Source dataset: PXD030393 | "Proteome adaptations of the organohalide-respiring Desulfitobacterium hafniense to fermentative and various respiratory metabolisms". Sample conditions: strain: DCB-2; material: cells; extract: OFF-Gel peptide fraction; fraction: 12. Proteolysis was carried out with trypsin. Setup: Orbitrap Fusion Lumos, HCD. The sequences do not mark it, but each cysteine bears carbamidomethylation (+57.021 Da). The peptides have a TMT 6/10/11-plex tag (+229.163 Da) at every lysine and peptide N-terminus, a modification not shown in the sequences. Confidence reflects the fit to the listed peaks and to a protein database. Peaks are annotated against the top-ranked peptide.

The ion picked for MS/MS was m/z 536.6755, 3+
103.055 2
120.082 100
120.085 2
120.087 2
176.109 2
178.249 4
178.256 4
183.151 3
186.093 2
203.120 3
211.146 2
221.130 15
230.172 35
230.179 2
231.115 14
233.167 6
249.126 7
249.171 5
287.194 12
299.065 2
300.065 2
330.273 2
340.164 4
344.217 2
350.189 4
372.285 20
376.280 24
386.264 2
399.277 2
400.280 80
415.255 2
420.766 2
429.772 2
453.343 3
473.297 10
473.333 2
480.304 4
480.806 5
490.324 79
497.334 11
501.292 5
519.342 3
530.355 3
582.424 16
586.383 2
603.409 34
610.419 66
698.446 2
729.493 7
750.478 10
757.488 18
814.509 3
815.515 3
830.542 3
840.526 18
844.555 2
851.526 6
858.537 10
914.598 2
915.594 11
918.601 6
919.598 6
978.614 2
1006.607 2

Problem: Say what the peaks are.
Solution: y1 = 376.28, y2 = 490.32, y3 = 603.41, y4 = 750.48, y5 = 851.53, b1 = 287.19, b2 = 400.28, b3 = 497.33, b4 = 610.42, b5 = 757.49, b6 = 858.54, y2-NH3 = 473.30, y3-NH3 = 586.38, b6-H2O = 840.53, a2 = 372.29, a4 = 582.42, a5 = 729.49, a6 = 830.54, int(IP-CO) = 183.15, int(IP) = 211.15, int(FT-CO) = 221.13, int(FT-H2O) = 231.12, int(FT) = 249.13, F immonium = 120.08, intact tag = 230.17

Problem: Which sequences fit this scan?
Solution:
1) GIPIFTFINK (confidence 0.99)

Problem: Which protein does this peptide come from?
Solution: Peptide chain release factor 3 (prfC, B8G1M0), residues 133 to 142.

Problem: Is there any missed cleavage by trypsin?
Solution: There are none.

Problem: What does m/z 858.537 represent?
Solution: That peak, m/z 858.537, is b6: the first 6 residues (GIPIFT), charge 1+.